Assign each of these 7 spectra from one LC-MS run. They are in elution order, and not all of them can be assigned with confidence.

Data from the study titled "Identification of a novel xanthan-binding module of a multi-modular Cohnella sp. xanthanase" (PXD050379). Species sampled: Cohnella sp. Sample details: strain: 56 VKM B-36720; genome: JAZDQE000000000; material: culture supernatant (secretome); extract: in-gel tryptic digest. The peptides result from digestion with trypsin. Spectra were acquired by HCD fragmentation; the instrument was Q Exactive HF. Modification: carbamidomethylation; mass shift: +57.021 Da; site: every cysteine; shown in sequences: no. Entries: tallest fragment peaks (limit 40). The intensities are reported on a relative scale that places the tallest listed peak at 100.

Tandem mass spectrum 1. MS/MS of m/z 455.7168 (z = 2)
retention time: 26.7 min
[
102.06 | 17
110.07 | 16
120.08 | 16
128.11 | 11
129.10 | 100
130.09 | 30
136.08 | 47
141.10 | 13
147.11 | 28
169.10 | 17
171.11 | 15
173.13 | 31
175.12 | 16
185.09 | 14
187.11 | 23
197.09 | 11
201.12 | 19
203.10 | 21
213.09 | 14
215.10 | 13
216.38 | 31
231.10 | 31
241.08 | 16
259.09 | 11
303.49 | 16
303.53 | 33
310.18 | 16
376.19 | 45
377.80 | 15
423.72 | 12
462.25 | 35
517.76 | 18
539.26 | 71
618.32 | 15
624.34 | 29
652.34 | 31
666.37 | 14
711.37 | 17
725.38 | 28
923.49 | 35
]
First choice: EEIYSNR [high, 95%]
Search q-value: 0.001
Peaks accounted for: 175.12 (y1 +R); 376.19 (y3 +SN); 539.26 (y4 +Y); 652.34 (y5 +I); 259.09 (b2 +EE); 241.08 (b2-18); 102.06 (a1); 231.10 (a2); 136.08 (immonium Y)

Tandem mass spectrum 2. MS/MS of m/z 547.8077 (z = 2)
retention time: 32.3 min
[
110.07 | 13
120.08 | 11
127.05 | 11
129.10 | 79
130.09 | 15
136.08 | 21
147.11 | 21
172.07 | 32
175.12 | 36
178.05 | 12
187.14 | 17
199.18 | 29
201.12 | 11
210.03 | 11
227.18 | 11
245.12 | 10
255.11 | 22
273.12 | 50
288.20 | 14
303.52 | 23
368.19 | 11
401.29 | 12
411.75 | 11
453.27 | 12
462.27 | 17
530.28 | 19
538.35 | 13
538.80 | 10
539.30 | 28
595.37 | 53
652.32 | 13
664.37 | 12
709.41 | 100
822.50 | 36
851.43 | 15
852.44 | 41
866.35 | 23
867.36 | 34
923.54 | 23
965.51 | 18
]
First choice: GNTLNGHIIR [very high, 99%]
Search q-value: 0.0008
Peaks accounted for: 175.12 (y1 +R); 288.20 (y2 +I); 401.29 (y3 +I); 538.35 (y4 +H); 595.37 (y5 +G); 709.41 (y6 +N); 822.50 (y7 +L); 411.75 (y7^2); 923.54 (y8 +T); 462.27 (y8^2); 172.07 (b2 +GN); 273.12 (b3 +T); 453.27 (y8-18^2); 255.11 (b3-18); 368.19 (b4-18); 245.12 (a3); 538.80 (prec-18^2); 539.30 (prec-17^2); 199.18 (internal-II-28); 227.18 (internal-II); 110.07 (immonium H)

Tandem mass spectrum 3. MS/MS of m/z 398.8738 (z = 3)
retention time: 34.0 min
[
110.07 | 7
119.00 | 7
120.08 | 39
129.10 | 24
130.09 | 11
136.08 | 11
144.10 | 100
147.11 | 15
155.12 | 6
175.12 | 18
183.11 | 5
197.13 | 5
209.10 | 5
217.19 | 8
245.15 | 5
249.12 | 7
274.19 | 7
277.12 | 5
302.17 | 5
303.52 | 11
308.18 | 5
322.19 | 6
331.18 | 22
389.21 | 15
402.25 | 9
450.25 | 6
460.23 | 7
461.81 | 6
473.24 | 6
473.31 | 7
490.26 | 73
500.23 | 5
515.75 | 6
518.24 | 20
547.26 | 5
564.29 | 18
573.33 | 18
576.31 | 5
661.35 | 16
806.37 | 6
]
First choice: MRETINQFR [very high, 99%]
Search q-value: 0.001
Peaks accounted for: 175.12 (y1 +R); 322.19 (y2 +F); 450.25 (y3 +Q); 564.29 (y4 +N); 518.24 (b4); 547.26 (y4-17); 500.23 (b4-18); 120.08 (immonium F)

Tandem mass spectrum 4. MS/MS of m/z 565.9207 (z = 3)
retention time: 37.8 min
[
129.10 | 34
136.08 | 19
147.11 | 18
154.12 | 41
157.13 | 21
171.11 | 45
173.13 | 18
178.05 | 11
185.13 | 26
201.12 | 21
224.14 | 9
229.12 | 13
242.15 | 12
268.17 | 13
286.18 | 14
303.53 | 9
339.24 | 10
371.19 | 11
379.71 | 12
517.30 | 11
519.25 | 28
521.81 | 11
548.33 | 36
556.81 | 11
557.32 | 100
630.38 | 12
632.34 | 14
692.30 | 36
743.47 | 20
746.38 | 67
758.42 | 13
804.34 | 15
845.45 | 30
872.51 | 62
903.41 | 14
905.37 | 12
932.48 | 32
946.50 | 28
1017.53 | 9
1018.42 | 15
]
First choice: GSTPHFDYVCNEAAK [low, 60%]
Peaks accounted for: 147.11 (y1 +K); 692.30 (y6); 905.37 (b8); 129.10 (y1-18); 201.12 (y2-17); 136.08 (immonium Y)

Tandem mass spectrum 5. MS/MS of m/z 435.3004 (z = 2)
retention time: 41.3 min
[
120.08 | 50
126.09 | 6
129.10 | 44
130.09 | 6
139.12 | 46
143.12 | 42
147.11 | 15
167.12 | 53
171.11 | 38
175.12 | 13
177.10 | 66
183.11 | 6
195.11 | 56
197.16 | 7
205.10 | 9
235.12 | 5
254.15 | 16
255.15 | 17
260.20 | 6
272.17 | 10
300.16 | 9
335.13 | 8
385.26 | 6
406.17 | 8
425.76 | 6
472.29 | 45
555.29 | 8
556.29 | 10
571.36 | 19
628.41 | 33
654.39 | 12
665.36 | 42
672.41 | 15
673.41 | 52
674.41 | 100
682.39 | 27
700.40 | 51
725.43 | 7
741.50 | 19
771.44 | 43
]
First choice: KINILIR [high, 90%]
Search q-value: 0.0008
Peaks accounted for: 175.12 (y1 +R); 628.41 (y5); 741.50 (y6 +I)

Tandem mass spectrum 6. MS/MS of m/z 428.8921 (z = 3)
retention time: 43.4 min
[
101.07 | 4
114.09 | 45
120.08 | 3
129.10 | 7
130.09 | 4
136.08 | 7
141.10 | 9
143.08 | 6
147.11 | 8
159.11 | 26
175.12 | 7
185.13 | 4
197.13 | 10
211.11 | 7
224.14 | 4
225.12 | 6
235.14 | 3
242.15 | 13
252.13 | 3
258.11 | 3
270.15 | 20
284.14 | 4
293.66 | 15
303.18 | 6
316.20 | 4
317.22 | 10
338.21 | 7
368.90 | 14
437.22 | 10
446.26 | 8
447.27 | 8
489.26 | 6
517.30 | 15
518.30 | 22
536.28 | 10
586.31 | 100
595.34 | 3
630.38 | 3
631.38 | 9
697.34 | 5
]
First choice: AKGYESIVFDR [high, 90%]
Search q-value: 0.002
Peaks accounted for: 175.12 (y1 +R); 437.22 (y3 +FD); 536.28 (y4 +V); 120.08 (b3-18^2); 489.26 (b9-18^2); 136.08 (immonium Y)

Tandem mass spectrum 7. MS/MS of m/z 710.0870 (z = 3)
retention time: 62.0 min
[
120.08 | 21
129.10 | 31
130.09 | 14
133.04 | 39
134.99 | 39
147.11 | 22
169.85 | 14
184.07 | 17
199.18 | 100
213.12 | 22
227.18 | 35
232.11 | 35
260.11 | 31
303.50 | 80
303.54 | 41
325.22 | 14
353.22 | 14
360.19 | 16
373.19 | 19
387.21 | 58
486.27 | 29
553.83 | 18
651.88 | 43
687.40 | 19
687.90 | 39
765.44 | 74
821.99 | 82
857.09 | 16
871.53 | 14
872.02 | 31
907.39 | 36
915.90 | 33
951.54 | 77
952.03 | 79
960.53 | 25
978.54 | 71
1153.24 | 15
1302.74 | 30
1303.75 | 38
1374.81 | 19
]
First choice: LICVIGVAPVKPAEFVIFR [high, 90%]
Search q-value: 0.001
Peaks accounted for: 978.54 (y8); 553.83 (y9^2 +K); 1302.74 (y11 +PV); 651.88 (y11^2); 687.40 (y12^2 +A); 765.44 (y14^2 +GV); 821.99 (y15^2 +I); 871.53 (y16^2 +V); 951.54 (y17^2 +C); 227.18 (b2 +LI); 387.21 (b3 +C); 486.27 (b4 +V); 960.53 (y8-18); 199.18 (a2); 232.11 (internal-CV-28); 260.11 (internal-CV); 325.22 (internal-PVK); 373.19 (internal-ICV); 120.08 (immonium F); 133.04 (immonium C(cam)); 1303.75 (y11 M+1)